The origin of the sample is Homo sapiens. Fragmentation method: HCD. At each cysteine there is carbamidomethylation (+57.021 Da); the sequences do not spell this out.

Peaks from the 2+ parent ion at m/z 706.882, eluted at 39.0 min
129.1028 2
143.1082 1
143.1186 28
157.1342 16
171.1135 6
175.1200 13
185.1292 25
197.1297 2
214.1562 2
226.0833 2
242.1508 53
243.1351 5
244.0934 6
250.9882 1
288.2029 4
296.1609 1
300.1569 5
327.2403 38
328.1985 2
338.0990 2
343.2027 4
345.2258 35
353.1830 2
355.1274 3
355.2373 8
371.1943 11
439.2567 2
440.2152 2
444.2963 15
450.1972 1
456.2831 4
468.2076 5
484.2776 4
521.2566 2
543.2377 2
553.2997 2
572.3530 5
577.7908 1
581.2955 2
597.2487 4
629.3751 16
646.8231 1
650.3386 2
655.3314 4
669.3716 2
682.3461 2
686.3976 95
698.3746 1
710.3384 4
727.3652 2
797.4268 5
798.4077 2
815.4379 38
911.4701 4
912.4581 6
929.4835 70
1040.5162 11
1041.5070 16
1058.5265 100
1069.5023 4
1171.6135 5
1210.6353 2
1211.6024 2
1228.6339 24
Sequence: LAGIENEGGQVGLR 0.99
Monoisotopic mass: 1411.7419 Da | Share of listed intensity explained: 93% | Bond coverage: 13 of 13 | From protein: Adhesion G protein-coupled receptor E5 (ADGRE5, P48960) | Protein's organism: Homo sapiens | Neutral mass: 1411.749 Da
Interpreted peaks:
- 175.12: y1 +R
- 288.20: y2 +L
- 345.23: y3 +G
- 444.30: y4 +V
- 572.35: y5 +Q
- 629.38: y6 +G
- 686.40: y7 +G
- 815.44: y8 +E
- 929.48: y9 +N
- 1058.53: y10 +E
- 1171.61: y11 +I
- 1228.63: y12 +G
- 650.34: y13(2+) +A
- 185.13: b2 +LA
- 242.15: b3 +G
- 355.24: b4 +I
- 484.28: b5 +E
- 727.37: b7 +NE
- 328.20: y3-NH3
- 669.37: y7-NH3
- 797.43: y8-H2O
- 798.41: y8-NH3
- 911.47: y9-H2O
- 912.46: y9-NH3
- 1040.52: y10-H2O
- 1041.51: y10-NH3
- 521.26: y10-NH3(2+)
- 577.79: y11-NH3(2+)
- 1211.60: y12-NH3
- 581.30: b6-NH3
- 710.34: b7-NH3
- 157.13: a2
- 214.16: a3
- 327.24: a4
- 456.28: a5
- 698.37: parent-NH3(2+)
- 143.12: internal GI-CO
- 171.11: internal GI
- 226.08: internal EN-H2O
- 243.14: internal IE
- 244.09: internal EN
- 300.16: internal GIE
- 371.19: internal AGIE